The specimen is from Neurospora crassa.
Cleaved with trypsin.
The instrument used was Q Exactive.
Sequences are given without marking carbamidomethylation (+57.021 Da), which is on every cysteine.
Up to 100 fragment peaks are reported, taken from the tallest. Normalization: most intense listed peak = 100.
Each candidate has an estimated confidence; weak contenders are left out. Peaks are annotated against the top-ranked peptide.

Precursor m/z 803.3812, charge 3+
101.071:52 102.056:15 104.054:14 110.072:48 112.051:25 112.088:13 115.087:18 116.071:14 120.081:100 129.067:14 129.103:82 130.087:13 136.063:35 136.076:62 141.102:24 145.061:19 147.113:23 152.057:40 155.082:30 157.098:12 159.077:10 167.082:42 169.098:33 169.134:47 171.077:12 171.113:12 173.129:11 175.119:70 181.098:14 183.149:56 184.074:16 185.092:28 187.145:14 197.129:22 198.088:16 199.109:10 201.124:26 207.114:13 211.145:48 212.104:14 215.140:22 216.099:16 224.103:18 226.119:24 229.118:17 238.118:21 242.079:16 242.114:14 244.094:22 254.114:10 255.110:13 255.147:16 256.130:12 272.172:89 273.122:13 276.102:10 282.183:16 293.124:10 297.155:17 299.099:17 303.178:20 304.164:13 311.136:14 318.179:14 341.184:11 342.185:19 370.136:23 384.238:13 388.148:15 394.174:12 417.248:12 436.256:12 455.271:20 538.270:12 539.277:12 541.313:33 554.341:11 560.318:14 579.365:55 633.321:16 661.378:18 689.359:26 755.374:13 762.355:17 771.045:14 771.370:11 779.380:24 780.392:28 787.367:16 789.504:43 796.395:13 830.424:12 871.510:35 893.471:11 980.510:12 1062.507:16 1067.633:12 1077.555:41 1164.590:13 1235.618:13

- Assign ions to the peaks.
  y1: 175.119
y2: 304.164
y5: 633.321
y6: 780.392
y7: 893.471
y8: 980.510
y9: 1077.555
y9++: 539.277
y10: 1164.590
y11: 1235.618
y19++: 1062.507
b3: 384.238
b7-H3PO4: 779.380
b10-H3PO4++: 538.270
a1: 101.071
imm(E): 102.056
imm(R-NH3): 112.088
imm(F): 120.081

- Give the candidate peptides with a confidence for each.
  QRVPS[Phospho]NDPAQASPSLFSLEER, 0.99

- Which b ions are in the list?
  b3.

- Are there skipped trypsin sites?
  Yes; the enzyme missed 1, after R2.